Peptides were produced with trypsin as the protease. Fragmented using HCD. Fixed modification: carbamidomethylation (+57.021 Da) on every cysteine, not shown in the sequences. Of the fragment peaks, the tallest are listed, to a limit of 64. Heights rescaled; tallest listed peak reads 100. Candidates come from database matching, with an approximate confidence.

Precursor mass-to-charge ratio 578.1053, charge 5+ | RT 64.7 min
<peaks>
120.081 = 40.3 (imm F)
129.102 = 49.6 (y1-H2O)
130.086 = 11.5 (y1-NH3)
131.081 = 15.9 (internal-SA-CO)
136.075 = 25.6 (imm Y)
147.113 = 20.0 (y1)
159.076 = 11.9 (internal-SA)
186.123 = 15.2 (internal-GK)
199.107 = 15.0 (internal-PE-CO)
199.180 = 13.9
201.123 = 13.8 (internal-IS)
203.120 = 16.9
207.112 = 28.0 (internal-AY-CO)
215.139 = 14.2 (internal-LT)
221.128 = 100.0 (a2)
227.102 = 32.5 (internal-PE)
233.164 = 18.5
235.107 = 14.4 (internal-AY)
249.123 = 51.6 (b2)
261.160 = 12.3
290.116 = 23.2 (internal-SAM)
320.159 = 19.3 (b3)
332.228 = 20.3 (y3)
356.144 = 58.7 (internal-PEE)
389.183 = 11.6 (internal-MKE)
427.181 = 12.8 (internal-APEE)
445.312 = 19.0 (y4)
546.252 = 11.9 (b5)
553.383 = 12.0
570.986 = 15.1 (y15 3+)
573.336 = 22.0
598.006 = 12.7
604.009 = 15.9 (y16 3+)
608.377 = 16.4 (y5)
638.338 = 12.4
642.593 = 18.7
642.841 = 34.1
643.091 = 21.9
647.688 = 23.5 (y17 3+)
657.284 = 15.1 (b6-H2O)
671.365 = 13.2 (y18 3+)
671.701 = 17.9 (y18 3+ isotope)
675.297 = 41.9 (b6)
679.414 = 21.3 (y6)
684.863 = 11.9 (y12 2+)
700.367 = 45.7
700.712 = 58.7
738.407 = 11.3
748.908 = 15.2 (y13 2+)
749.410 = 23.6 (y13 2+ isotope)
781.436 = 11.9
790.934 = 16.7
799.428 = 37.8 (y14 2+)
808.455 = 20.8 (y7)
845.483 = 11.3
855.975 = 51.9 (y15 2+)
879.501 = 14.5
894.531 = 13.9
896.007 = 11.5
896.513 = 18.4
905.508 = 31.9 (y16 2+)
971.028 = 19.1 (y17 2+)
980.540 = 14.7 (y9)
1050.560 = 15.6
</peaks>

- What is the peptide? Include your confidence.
  TFAPEEISAMVLTKMKETAEAYLGKK - 99%